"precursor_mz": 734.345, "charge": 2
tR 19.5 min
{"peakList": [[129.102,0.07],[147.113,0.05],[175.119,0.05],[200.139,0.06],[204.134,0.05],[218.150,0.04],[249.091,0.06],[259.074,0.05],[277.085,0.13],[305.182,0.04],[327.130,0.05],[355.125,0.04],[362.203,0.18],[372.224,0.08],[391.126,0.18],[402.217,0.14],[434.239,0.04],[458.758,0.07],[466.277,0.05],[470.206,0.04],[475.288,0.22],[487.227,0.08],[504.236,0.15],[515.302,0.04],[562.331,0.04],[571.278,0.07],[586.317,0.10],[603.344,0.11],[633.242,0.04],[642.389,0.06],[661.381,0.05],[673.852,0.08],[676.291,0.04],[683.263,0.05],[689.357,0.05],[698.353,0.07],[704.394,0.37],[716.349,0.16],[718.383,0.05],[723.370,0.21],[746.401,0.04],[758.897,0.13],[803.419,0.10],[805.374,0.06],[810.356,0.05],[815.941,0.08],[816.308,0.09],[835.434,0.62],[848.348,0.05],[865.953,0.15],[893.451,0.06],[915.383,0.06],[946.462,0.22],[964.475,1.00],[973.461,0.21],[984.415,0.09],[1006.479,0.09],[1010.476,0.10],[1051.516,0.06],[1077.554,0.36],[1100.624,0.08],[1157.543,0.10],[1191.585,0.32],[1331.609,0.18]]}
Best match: M(+15.99)ENLEMTQLGSAK
ID confidence: firm, 99%
Formula: C59H102N16O23S2 | Share of listed intensity explained: 50% | Cleavages seen: 11 of 12 | Protein match: Uncharacterized protein (PPAR00522_LOCUS16354, A0A7S0V829)
Marked peaks: 147.113 = y(1); 218.150 = y(2); 305.182 = y(3); 362.203 = y(4); 475.288 = y(5); 603.344 = y(6); 704.394 = y(7); 835.434 = y(8); 964.475 = y(9); 1077.554 = y(10); 277.085 = b(2); 391.126 = b(3); 129.102 = y(1)-H2O; 200.139 = y(2)-H2O; 586.317 = y(6)-NH3; 946.462 = y(9)-H2O; 259.074 = b(2)-H2O; 327.130 = b(3)-CH4SO; 249.091 = a(2)

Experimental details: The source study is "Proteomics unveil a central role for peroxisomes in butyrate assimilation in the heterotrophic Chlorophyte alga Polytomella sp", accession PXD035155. The sample was taken from Polytomella sp. SAG 198.80. The sample: strain: SAG 198.80; material: cells; medium: HBP medium with butyrate (1 gC/L); time: exponential growth phase. The sample was digested using trypsin. Run on Q Exactive HF.